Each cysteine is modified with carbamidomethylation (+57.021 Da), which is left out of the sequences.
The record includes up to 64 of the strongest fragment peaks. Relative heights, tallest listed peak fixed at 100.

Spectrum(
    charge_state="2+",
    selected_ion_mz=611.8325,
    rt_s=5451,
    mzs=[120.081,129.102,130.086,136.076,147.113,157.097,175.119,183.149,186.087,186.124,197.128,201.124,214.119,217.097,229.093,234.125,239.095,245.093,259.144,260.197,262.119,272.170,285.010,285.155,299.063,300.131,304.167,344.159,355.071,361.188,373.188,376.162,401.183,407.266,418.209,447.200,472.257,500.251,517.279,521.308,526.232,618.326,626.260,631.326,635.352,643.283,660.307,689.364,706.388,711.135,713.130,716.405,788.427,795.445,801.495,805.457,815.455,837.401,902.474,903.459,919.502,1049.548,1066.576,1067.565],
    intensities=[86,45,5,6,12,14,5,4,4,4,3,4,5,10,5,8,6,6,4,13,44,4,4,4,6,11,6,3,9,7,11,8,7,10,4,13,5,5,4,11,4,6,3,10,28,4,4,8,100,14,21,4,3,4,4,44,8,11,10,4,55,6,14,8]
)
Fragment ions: 120.081 = F immonium, 129.102 = a2+, 130.086 = y1-NH3+, 147.113 = y1+, 157.097 = b2+, 186.087 = int(AN), 186.124 = int(NV-CO), 214.119 = int(NV), 229.093 = int(NN), 234.125 = int(FN-CO), 260.197 = y2+, 262.119 = int(FN), 285.155 = int(NVA), 300.131 = int(ANN), 304.167 = b3+, 361.188 = int(VFN), 376.162 = int(NNF), 401.183 = b4-NH3+, 407.266 = y3+, 418.209 = b4+, 447.200 = int(ANNF), 500.251 = b5-NH3+, 517.279 = b5+, 521.308 = y4+, 618.326 = y5-NH3+, 635.352 = y5+, 689.364 = y6-NH3+, 706.388 = y6+, 788.427 = y7-NH3+, 805.457 = y7+, 902.474 = y8-NH3+, 919.502 = y8+, 1049.548 = y9-NH3+, 1066.576 = y9+
Candidates, best first:
- GVFNVANNFLK, confident, 99%
Molecular formula: C57H87N15O15; Theoretical neutral mass: 1221.6506 Da; Bonds covered: 9 of 10; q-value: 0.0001

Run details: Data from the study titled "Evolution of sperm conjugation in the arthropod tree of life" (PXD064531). Recorded for this sample: organism: Cuerna striata; material: spermatostyles (pooled from several males); extract: SDS-PAGE gel slice, in-gel tryptic digest; fraction: gel slice 3. Digested with trypsin. Recorded on Orbitrap Fusion Lumos.